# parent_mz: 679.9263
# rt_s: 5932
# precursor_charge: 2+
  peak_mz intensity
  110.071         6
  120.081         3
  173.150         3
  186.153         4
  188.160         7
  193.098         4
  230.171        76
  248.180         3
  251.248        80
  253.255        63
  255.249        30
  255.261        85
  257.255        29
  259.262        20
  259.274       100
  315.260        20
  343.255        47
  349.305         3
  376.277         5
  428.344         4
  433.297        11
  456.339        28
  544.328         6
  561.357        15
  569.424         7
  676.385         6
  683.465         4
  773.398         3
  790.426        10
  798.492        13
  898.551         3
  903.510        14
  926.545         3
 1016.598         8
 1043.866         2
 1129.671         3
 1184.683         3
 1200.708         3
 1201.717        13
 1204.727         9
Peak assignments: {"376.277": "y1+", "433.297": "y2+", "561.357": "y3+", "676.385": "y4+", "790.426": "y5+", "903.510": "y6+", "1016.598": "y7+", "343.255": "b1+", "456.339": "b2+", "569.424": "b3+", "683.465": "b4+", "798.492": "b5+", "926.545": "b6+", "544.328": "y3-NH3+", "773.398": "y5-NH3+", "315.260": "a1+", "428.344": "a2+", "898.551": "a6+", "230.171": "whole tag"}
Ranking: {"(+229.16)-LIINDQGK(+229.16)": "99%"}
Molecular formula: C55[13C]8H109N13[15N]2O17
Calculated mass: 1357.8335 Da
Intensity explained: 38%
Backbone bonds with an ion: 7 of 7
Source protein: T-complex protein 1 subunit eta (MGAL_10B032682, A0A8B6BET1)
Residues: 54-61
Species: Mytilus galloprovincialis
Neutral mass: 1357.838 Da

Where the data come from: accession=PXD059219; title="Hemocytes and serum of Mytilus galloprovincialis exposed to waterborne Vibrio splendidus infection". This one is from Mytilus galloprovincialis. Conditions of this sample: run type: fraction series; material: hemocytes; tmt mix: 5 control and 5 Vibrio splendidus infected pools; fraction: high pH fraction 6. The proteins had been digested by trypsin. Acquisition was done on LTQ Orbitrap Elite.